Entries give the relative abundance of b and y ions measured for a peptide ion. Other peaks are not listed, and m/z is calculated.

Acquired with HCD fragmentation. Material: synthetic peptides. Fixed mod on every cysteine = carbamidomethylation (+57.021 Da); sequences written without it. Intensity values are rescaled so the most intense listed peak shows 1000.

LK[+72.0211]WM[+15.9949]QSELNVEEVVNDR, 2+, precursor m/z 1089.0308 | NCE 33
```
175.119: I = 617 (y1)
290.146: I = 116 (y2)
314.207: I = 1000 (b2)
404.189: I = 487 (y3)
500.287: I = 365 (b3)
503.257: I = 507 (y4)
602.326: I = 368 (y5)
647.322: I = 160 (b4)
731.368: I = 432 (y6)
860.411: I = 640 (y7)
959.479: I = 413 (y8)
991.455: I = 58 (b7)
1073.522: I = 717 (y9)
1186.606: I = 725 (y10)
1315.649: I = 443 (y11)
1402.681: I = 853 (y12)
1530.740: I = 535 (y13)
1677.775: I = 206 (y14)
1863.854: I = 113 (y15)
```

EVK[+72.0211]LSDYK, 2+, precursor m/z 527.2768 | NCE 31
```
147.113: I = 361 (y1)
229.118: I = 107 (b2)
310.176: I = 1000 (y2)
313.163: I = 3 (y5 2+)
413.221: I = 180 (y6 2+)
425.203: I = 186 (y3)
429.234: I = 113 (b3)
462.755: I = 30 (y7 2+)
512.235: I = 740 (y4)
542.318: I = 8 (b4)
625.319: I = 800 (y5)
629.350: I = 2 (b5)
744.377: I = 5 (b6)
825.435: I = 499 (y6)
924.504: I = 22 (y7)
```

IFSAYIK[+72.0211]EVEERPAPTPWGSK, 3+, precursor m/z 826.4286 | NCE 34
```
147.113: I = 205 (y1)
234.145: I = 193 (y2)
261.160: I = 706 (b2)
291.166: I = 490 (y3)
338.177: I = 29 (y6 2+)
348.192: I = 311 (b3)
419.229: I = 58 (b4)
477.246: I = 95 (y4)
574.298: I = 982 (y5)
582.292: I = 97 (b5)
613.320: I = 128 (y11 2+)
675.346: I = 53 (y6)
677.841: I = 85 (y12 2+)
727.375: I = 296 (y13 2+)
772.399: I = 284 (y7)
791.897: I = 395 (y14 2+)
817.925: I = 720 (b13 2+)
843.436: I = 123 (y8)
891.955: I = 1000 (y15 2+)
940.489: I = 387 (y9)
948.497: I = 685 (y16 2+)
1030.028: I = 519 (y17 2+)
1065.547: I = 220 (y18 2+)
1096.590: I = 221 (y10)
1109.063: I = 869 (y19 2+)
1182.597: I = 207 (y20 2+)
1225.632: I = 275 (y11)
1354.675: I = 413 (y12)
1453.743: I = 350 (y13)
1582.786: I = 417 (y14)
1782.902: I = 323 (y15)
1895.986: I = 63 (y16)
```

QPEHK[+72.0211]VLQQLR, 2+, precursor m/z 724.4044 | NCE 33
```
175.119: I = 503 (y1)
288.203: I = 120 (y2)
355.161: I = 44 (b3)
416.262: I = 182 (y3)
492.220: I = 262 (b4)
544.320: I = 424 (y4)
547.327: I = 599 (y8 2+)
611.849: I = 67 (y9 2+)
657.404: I = 760 (y5)
660.375: I = 120 (y10 2+)
756.473: I = 1000 (y6)
956.589: I = 957 (y7)
1032.547: I = 31 (b8)
1093.648: I = 335 (y8)
1222.690: I = 667 (y9)
```

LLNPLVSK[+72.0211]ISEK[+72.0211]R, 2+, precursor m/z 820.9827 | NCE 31
```
175.119: I = 378 (y1)
227.175: I = 578 (b2)
341.218: I = 316 (b3)
375.235: I = 268 (y2)
438.271: I = 79 (b4)
496.275: I = 40 (y7 2+)
504.278: I = 112 (y3)
551.355: I = 35 (b5)
591.310: I = 370 (y4)
650.424: I = 61 (b6)
650.877: I = 549 (y10 2+)
704.394: I = 336 (y5)
707.899: I = 7 (y11 2+)
904.510: I = 252 (y6)
991.542: I = 1000 (y7)
1050.656: I = 10 (b9)
1090.610: I = 580 (y8)
1203.694: I = 78 (y9)
1300.747: I = 638 (y10)
1414.790: I = 234 (y11)
```

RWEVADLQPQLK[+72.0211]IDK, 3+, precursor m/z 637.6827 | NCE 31
```
147.113: I = 115 (y1)
262.140: I = 70 (y2)
321.672: I = 33 (b5 2+)
375.224: I = 58 (y3)
435.727: I = 8 (b7 2+)
457.271: I = 328 (y7 2+)
472.230: I = 108 (b3)
571.299: I = 97 (b4)
575.340: I = 81 (y4)
612.312: I = 11 (b10 2+)
642.336: I = 162 (b5)
688.424: I = 213 (y5)
720.409: I = 4 (y12 2+)
757.363: I = 1000 (b6)
816.483: I = 25 (y6)
825.454: I = 9 (b13 2+)
870.447: I = 222 (b7)
877.970: I = 27 (y14 2+)
913.535: I = 708 (y7)
1336.701: I = 22 (b11)
```

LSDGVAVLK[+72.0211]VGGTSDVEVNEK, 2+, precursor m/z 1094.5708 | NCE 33
```
147.113: I = 238 (y1)
201.123: I = 247 (b2)
276.155: I = 278 (y2)
373.172: I = 648 (b4)
390.198: I = 292 (y3)
472.240: I = 404 (b5)
489.267: I = 411 (y4)
543.277: I = 763 (b6)
618.309: I = 558 (y5)
642.346: I = 178 (b7)
717.378: I = 218 (y6)
755.430: I = 157 (b8)
1134.527: I = 1000 (y11)
1233.596: I = 443 (y12)
1356.737: I = 460 (b14)
1433.712: I = 306 (y13)
1546.796: I = 247 (y14)
1645.864: I = 175 (y15)
```

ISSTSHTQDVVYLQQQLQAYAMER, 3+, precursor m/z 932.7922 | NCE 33
```
175.119: I = 767 (y1)
201.123: I = 315 (b2)
304.162: I = 157 (y2)
435.202: I = 262 (y3)
479.217: I = 120 (b9 2+)
506.239: I = 605 (y4)
528.751: I = 136 (b10 2+)
578.286: I = 81 (b11 2+)
613.294: I = 133 (b6)
659.817: I = 62 (b12 2+)
669.302: I = 542 (y5)
714.342: I = 145 (b7)
740.340: I = 694 (y6)
842.400: I = 223 (b8)
868.398: I = 985 (y7)
957.427: I = 822 (b9)
981.482: I = 934 (y8)
1056.496: I = 973 (b10)
1092.541: I = 134 (y18 2+)
1109.541: I = 706 (y9)
1155.564: I = 1000 (b11)
1237.599: I = 613 (y10)
1318.627: I = 574 (b12)
1365.658: I = 456 (y11)
1431.711: I = 192 (b13)
1478.742: I = 155 (y12)
1559.770: I = 70 (b14)
```

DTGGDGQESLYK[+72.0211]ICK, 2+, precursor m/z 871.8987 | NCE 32
```
147.113: I = 1000 (y1)
217.082: I = 828 (b2)
307.143: I = 26 (y2)
331.125: I = 227 (b4)
446.152: I = 227 (b5)
503.173: I = 30 (b6)
620.816: I = 125 (y9 2+)
631.232: I = 458 (b7)
649.326: I = 25 (y10 2+)
662.289: I = 71 (b12 2+)
760.274: I = 26 (b8)
1412.673: I = 78 (y11)
1469.694: I = 69 (y12)
```

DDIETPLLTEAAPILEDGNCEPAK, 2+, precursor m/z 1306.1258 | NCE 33
```
147.113: I = 89 (y1)
231.061: I = 147 (b2)
315.203: I = 456 (y3)
344.145: I = 357 (b3)
473.188: I = 182 (b4)
574.235: I = 209 (b5)
604.276: I = 121 (y5)
775.340: I = 434 (y7)
890.367: I = 161 (y8)
897.456: I = 113 (b8)
1019.410: I = 103 (y9)
1132.494: I = 229 (y10)
1342.631: I = 1000 (y12)
1413.668: I = 238 (y13)
1484.705: I = 216 (y14)
1613.748: I = 93 (y15)
```